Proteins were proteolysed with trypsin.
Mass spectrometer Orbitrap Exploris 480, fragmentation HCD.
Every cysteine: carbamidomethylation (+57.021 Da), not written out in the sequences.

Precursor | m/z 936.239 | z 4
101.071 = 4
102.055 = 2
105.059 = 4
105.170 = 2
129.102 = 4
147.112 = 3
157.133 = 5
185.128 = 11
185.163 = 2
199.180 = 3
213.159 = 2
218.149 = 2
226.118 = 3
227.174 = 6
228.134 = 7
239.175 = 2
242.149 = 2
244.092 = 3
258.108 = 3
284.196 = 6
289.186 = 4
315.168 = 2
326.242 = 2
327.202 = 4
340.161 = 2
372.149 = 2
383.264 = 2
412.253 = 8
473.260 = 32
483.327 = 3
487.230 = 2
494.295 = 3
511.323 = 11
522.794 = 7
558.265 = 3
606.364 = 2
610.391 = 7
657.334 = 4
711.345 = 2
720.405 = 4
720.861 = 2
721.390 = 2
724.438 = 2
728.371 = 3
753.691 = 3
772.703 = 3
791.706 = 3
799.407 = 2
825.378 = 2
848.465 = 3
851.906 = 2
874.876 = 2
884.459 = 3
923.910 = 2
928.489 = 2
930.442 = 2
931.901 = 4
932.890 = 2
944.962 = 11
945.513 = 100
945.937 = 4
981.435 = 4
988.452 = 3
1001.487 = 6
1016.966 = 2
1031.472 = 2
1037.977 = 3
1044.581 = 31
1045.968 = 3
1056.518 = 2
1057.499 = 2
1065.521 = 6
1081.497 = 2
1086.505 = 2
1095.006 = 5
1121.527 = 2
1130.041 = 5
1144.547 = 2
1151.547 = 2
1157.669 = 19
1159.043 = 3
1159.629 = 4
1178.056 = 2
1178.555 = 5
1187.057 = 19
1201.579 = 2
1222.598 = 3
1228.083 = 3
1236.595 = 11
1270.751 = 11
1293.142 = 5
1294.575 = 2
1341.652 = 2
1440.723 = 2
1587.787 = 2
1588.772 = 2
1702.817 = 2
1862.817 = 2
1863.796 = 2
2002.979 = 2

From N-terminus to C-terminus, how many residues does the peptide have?
Residue count: 35.

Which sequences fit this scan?
ALVQVVNCN(deam)GERVFDGELQEGGVLIVPQNFAVAAK
Match confidence: 95%
Lower-ranked matches: none

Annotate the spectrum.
[(945.513, "y9"), (473.260, "y9^2+"), (1044.581, "y10"), (1187.057, "b22^2+"), (1157.669, "y11"), (511.323, "b5"), (185.128, "b2"), (1270.751, "y12"), (1236.595, "b23^2+"), (412.253, "b4"), (228.134, "int VQ"), (522.794, "y10^2+"), (610.391, "b6"), (284.196, "b3"), (1065.521, "b19^2+"), (1001.487, "b18^2+"), (227.174, "int LI"), (157.133, "a2"), (1178.555, "b22-NH3^2+"), (1130.041, "b20^2+"), (1293.142, "b24^2+"), (289.186, "y3"), (657.334, "int PQNFAV"), (129.102, "y1-H2O"), (101.071, "imm(Q)"), (720.405, "y7"), (327.202, "int VQV"), (558.265, "int PQNFA"), (199.180, "int LI-CO"), (483.327, "a5"), (1228.083, "b23-NH3^2+"), (258.108, "int QE"), (884.459, "b8"), (848.465, "y8"), (244.092, "int EGG"), (226.118, "int PQ"), (147.112, "y1"), (494.295, "b5-NH3"), (213.159, "int LV"), (372.149, "int QEGG"), (928.489, "y9-NH3"), (185.163, "int LV-CO"), (851.906, "b15^2+"), (1178.056, "b22-H2O^2+"), (1587.787, "b14"), (1702.817, "b15"), (326.242, "int VLI"), (242.149, "int LQ"), (102.055, "imm(E)"), (1121.527, "b20-NH3^2+"), (1056.518, "b10"), (340.161, "int PQN"), (724.438, "b7"), (1440.723, "b13"), (218.149, "y2"), (720.861, "b13^2+"), (606.364, "y6"), (1341.652, "b12"), (487.230, "int PQNF"), (383.264, "int GVLI")]

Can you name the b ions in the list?
b2, b3, b4, b5, b6, b7, b8, b10, b12, b13, b14, b15, b18, b19, b20, b22, b23 and b24.

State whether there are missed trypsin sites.
The sequence shows 1: after R12.

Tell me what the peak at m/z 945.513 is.
That's y9 at m/z 945.513, in other words the last 9 residues (PQNFAVAAK), charge 1+.